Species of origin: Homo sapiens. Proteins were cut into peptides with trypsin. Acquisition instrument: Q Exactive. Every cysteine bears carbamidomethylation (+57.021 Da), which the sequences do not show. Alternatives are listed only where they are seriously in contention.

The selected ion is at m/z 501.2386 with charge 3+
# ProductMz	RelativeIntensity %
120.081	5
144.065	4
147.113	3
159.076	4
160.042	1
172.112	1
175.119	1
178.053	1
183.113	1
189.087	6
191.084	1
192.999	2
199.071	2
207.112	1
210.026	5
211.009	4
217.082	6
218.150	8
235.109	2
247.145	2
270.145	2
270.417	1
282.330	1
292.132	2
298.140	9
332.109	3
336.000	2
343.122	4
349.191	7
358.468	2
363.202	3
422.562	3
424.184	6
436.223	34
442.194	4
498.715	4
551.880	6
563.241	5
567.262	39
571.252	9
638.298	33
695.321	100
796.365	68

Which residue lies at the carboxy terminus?
It is lysine (K).

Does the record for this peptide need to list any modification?
No reportable modification.

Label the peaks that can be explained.
- immonium F, 120.081
- y1, 147.113
- int TG, 159.076
- a2, 189.087
- b2-H2O, 199.071
- int FS-CO, 207.112
- b2, 217.082
- y2, 218.150
- int FS, 235.109
- int VF, 247.145
- b3-H2O, 298.140
- y3, 349.191
- y4, 436.223
- y5, 567.262
- y6, 638.298
- y7, 695.321
- y8, 796.365

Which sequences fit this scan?
- DTVFSGVTGAMSMAK (confidence 0.99)

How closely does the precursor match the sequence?
The expected m/z is 501.2390, making the error -0.9 ppm.